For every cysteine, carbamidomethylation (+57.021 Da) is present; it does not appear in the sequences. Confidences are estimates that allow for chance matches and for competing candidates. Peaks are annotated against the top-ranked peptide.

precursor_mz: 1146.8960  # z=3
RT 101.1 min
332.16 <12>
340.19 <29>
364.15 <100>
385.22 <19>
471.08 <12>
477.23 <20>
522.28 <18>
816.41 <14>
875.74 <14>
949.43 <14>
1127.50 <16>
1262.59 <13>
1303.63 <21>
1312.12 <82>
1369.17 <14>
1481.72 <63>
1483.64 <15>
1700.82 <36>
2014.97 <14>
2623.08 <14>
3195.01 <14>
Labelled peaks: [(340.19, "int. ELP"), (364.15, "b(3)"), (385.22, "y(3)"), (477.23, "b(4)"), (522.28, "y(4)"), (816.41, "b(7)"), (1312.12, "y(22)++"), (1481.72, "y(25)++")]
Proposed peptides: {"AYELPELPYAYDALEPHIDKETMNIHHTK": 0.60}
Observed mass: 3437.666 Da

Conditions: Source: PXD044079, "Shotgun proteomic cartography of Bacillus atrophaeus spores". Organism of origin: Bacillus atrophaeus ATCC 9372. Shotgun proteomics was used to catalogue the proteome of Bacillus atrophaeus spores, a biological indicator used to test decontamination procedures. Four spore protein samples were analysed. The sample: strain: ATCC 9372; material: spores; extract: SDS-PAGE single band, trypsin digest. Protein cleavage by trypsin. Note that the instrument was Q Exactive HF.